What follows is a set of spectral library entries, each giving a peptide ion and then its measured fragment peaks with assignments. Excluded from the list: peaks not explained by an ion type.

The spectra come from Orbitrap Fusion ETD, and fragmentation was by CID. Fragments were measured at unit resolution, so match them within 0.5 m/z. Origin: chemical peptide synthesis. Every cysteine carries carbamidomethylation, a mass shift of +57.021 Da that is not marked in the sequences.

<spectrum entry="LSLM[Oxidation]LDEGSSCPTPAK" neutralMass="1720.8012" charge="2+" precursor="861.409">
<mz>315.2 443.2 461.2 495.2 513.3 514.2 546.3 556.3 574.3 671.3 673.3 674.3 689.4 690.3 695.9 705.0 760.3 761.5 800.4 801.4 805.0 818.4 819.3 847.3 848.4 852.6 904.3 905.3 944.4 962.4 1015.4 1031.4 1033.4 1034.4 1049.4 1148.4 1149.5 1191.4 1192.5 1209.4 1210.4 1261.5 1262.5 1389.5 1407.5 1408.5 1409.5 1575.6 1576.6</mz>
<h>0.45 0.14 0.23 0.13 0.51 0.13 0.07 0.08 0.12 0.09 0.40 0.13 0.30 0.15 0.08 0.41 0.38 0.87 0.18 0.07 0.09 0.25 0.09 0.31 0.14 0.68 1.00 0.46 0.09 0.10 0.08 0.10 0.63 0.34 0.09 0.95 0.54 0.18 0.11 0.24 0.14 0.61 0.45 0.17 0.36 0.38 0.17 0.09 0.09</h>
<annotation>"y3" "b4-H2O" "b4" "y5-H2O" "y5" "y5 13C" "a5" "b5-H2O" "b5" "b6-H2O" "y6" "y6 13C" "b6" "b6 13C" "y13-H2O²⁺" "y13²⁺" "y7" "y14²⁺" "b7-H2O" "b7-H2O 13C" "y15²⁺" "b7" "b7 13C" "y8" "y8 13C" "precursor-H2O²⁺" "y9" "y9 13C" "b9-H2O" "b9" "y10-H2O" "b10-H2O" "y10" "y10 13C" "b10" "y11" "y11 13C" "b11-H2O" "b11-H2O 13C" "b11" "b11 13C" "y12" "y12 13C" "b13-H2O" "b13" "y13" "y13 13C" "b15" "b15 13C"</annotation>
</spectrum>
Estimated confidence: 99%

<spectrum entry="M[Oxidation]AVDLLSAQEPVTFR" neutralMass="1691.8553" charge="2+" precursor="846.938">
<mz>423.2 546.2 619.4 620.4 631.2 659.3 728.4 746.3 817.4 837.7 876.4 945.4 947.4 948.4 1034.5 1035.5 1056.5 1074.4 1075.5 1147.6 1270.6 1371.7 1375.7</mz>
<h>0.19 0.13 1.00 0.15 0.18 0.42 0.15 0.54 0.30 0.69 0.50 0.31 0.87 0.21 0.97 0.24 0.12 0.62 0.18 0.46 0.15 0.12 0.15</h>
<annotation>"y3" "b5" "y5" "y5 13C" "a6 or y11²⁺" "b6" "b7-H2O" "b7" "b8" "precursor-H2O²⁺" "y7" "b9" "y8" "y8 13C" "y9" "y9 13C" "b10-H2O" "b10" "b10 13C" "y10" "b12" "b13" "y12"</annotation>
</spectrum>
Estimated confidence: 99%

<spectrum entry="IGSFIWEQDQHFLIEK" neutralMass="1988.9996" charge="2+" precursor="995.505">
<mz>387.1 389.2 405.2 490.3 502.3 518.2 649.4 650.3 686.4 704.3 744.9 786.4 793.6 801.6 815.4 833.4 897.4 910.7 914.5 915.4 961.5 986.7 1011.5 1029.5 1030.4 1076.4 1077.4 1140.5 1141.5 1157.6 1158.5 1268.6 1269.6 1286.6 1287.5 1341.6 1342.6 1455.6 1472.7 1473.6 1488.6 1489.6 1585.7 1586.7 1601.7 1602.7 1714.8 1715.8 1716.8</mz>
<h>0.07 0.15 0.10 0.12 0.16 0.08 0.26 0.09 0.09 0.09 0.12 0.22 0.29 0.14 0.09 0.10 0.15 0.23 0.31 0.19 0.07 0.23 0.07 0.31 0.17 0.20 0.10 0.21 0.15 0.42 0.25 0.10 0.10 0.62 0.47 0.23 0.17 0.09 1.00 0.81 0.21 0.20 0.11 0.10 0.28 0.32 0.31 0.38 0.10</h>
<annotation>"b4-H2O" "y3" "b4" "a5" "y4" "b5" "y5" "y5 13C" "b6-H2O" "b6" "b12²⁺" "y6" "y12²⁺" "b13²⁺" "b7-H2O" "b7" "y7-NH3" "y14²⁺" "y7" "y7 13C" "b8" "precursor-H2O²⁺" "y8-H2O" "y8" "y8 13C" "b9" "b9 13C" "y9-NH3" "y9-NH3 13C" "y9" "y9 13C" "y10-H2O" "y10-NH3" "y10" "y10 13C" "b11" "b11 13C" "y11-NH3" "y11" "y11 13C" "b12" "b12 13C" "y12" "y12 13C" "b13" "b13 13C" "b14" "y13-NH3" "y13-NH3 13C"</annotation>
</spectrum>
Estimated confidence: 99%